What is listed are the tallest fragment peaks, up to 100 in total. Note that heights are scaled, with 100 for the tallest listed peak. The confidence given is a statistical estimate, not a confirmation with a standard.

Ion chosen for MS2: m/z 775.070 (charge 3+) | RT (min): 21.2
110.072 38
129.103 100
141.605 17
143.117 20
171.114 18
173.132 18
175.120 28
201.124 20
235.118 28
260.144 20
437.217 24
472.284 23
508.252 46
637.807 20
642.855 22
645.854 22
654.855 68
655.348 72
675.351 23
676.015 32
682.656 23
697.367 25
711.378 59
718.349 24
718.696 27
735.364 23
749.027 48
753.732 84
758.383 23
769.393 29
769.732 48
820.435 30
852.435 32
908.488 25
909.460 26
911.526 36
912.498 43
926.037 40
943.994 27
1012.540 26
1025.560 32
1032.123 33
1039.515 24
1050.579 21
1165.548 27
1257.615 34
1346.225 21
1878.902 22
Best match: AVEHAIKGMLPHNSLGAQM[Oxidation]FR
Posterior probability: 70%
Close rivals: AVEHAIKGM[Oxidation]LPHNSLGAQMFR (prob. 20%)
The fragments leave the site open.
From protein: Large ribosomal subunit protein uL13 (rplM, A0A8S0XVB5)
Protein's organism: Acididesulfobacillus acetoxydans
Fragment ions (best match): 110.072 (imm. H) | 143.117 (a(2)+) | 171.114 (b(2)+) | 175.120 (y(1)+) | 235.118 (y(3)++) | 437.217 (b(4)+) | 508.252 (b(5)+) | 642.855 (b(12)++) | 675.351 (y(18)+++) | 753.732 (precursor-CH4SO+++) | 769.393 (precursor-NH3+++) | 769.732 (precursor-NH3+++ 13C) | 908.488 (y(16)++) | 943.994 (y(17)++) | 1012.540 (y(18)++) | 1039.515 (y(9)+) | 1050.579 (b(10)+)

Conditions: Sample: Acididesulfobacillus acetoxydans. Conditions of this sample: strain: DSM 29876; material: cells; medium: anoxic basal medium with glycerol and yeast extract; time: mid-exponential phase; treatment: sulfate as electron acceptor (20 mM sulfate). Protease used: trypsin. Instrument and fragmentation method: Orbitrap Exploris 480, HCD.